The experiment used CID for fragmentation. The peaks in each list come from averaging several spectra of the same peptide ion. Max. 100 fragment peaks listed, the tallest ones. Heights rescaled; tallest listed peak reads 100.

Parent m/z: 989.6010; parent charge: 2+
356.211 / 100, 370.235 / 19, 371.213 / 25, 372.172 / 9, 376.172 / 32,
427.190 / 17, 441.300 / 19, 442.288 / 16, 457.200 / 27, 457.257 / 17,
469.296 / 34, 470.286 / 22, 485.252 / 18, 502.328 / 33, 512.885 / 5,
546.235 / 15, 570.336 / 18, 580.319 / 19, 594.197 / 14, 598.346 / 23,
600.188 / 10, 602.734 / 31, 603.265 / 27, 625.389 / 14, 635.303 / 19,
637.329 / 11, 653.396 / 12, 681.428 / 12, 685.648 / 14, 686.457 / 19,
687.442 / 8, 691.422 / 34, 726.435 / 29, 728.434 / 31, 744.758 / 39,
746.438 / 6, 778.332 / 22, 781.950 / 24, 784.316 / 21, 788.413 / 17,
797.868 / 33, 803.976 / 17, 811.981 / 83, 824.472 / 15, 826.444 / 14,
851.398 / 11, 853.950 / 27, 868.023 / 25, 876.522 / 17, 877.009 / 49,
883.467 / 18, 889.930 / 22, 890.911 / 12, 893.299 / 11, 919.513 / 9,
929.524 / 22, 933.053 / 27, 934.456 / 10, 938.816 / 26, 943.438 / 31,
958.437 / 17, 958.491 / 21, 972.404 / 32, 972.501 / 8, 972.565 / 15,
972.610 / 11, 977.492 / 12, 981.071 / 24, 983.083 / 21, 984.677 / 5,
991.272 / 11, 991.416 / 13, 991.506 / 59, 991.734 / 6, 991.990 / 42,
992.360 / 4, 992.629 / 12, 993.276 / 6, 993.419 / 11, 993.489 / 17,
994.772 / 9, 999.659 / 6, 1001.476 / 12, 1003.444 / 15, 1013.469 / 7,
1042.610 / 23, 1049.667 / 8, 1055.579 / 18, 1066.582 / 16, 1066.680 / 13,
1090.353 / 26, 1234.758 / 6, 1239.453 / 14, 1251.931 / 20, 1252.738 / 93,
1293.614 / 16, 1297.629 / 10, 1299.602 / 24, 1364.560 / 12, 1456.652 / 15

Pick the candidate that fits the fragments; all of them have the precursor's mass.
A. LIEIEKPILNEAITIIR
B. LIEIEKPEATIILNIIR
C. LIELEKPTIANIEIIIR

Option: A; peptide: LIEIEKPILNEAITIIR. b and y ions matched: 13 for A, 8 for B and 8 for C.

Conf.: 99%
Fragment assignments: 356.211 (b3), 1252.738 (y11), 811.981 (y14 2+), 469.296 (b4), 502.328 (y4), 726.435 (b6), 933.053 (y16 2+), 868.023 (y15-NH3 2+), 981.071 (parent-NH3 2+), 598.346 (b5), 1042.610 (y9), 929.524 (y8), 441.300 (a4), 580.319 (b5-H2O), 686.457 (y6), 570.336 (a5), 485.252 (int. IEIE), 876.522 (y15 2+), 372.172 (int. EIE), 919.513 (b8-NH3), 1049.667 (b9), 746.438 (y13-H2O 2+), 1234.758 (y11-H2O)